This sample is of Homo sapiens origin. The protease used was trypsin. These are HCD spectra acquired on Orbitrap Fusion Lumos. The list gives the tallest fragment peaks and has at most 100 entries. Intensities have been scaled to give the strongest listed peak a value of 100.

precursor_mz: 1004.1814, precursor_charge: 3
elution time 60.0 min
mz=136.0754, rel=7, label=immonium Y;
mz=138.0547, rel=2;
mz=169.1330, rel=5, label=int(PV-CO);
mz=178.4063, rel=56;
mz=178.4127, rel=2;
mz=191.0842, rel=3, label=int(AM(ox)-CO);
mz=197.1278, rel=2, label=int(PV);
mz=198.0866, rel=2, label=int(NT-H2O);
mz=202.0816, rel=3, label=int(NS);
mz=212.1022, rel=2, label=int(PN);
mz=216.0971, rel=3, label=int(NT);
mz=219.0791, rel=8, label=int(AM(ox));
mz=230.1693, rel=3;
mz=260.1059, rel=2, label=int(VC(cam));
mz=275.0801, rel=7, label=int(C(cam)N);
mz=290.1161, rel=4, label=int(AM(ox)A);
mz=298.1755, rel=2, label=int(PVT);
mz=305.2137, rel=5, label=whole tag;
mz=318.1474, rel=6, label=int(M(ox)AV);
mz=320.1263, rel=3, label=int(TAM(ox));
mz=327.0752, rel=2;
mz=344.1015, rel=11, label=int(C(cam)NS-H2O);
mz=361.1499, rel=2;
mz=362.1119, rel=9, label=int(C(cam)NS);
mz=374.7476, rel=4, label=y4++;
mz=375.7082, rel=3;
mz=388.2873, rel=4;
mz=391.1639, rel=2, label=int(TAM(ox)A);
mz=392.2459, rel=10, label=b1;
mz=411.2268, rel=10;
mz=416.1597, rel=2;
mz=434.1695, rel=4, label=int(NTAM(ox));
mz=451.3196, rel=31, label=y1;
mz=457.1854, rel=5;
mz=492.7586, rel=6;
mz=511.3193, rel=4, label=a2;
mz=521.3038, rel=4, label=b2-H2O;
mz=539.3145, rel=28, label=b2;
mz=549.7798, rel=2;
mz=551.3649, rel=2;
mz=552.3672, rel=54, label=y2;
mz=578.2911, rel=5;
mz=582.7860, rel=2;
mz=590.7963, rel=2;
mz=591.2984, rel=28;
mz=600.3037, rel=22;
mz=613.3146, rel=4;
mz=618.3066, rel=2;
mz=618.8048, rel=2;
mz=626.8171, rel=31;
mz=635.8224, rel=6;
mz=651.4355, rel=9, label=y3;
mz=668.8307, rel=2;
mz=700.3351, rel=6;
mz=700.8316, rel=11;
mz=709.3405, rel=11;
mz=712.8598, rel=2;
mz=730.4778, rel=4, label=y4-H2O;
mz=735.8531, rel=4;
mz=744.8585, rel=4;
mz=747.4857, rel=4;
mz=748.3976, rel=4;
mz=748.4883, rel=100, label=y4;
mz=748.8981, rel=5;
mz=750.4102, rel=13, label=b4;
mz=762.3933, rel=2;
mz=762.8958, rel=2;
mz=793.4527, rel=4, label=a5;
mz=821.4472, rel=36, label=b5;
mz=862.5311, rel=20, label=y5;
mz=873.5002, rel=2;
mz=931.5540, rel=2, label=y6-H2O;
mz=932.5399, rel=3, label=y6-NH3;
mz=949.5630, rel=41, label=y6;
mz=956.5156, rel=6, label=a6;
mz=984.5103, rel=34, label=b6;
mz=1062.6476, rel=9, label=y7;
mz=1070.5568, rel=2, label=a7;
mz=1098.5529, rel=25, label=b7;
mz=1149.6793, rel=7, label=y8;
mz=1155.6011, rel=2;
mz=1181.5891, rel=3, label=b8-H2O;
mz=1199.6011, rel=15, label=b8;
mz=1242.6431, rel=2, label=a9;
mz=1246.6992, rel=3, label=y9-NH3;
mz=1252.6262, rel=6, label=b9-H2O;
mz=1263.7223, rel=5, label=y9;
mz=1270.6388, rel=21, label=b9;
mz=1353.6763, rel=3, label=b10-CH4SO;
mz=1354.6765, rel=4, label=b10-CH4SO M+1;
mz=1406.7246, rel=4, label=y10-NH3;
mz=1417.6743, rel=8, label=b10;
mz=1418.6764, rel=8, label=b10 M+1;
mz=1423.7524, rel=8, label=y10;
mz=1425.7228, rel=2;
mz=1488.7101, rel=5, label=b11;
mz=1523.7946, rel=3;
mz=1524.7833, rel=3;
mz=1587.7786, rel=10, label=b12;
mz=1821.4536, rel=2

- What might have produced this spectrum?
  (tmtpro)-SFPNAYNTAM(ox)AVC(cam)NSISNPVTK(tmtpro), 99%

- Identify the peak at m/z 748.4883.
  The ion at m/z 748.4883 is y4, corresponding to the last 4 residues (PVTK), charge 1+.

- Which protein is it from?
  mRNA-capping enzyme (RNGTT, O60942), residues 534 to 555.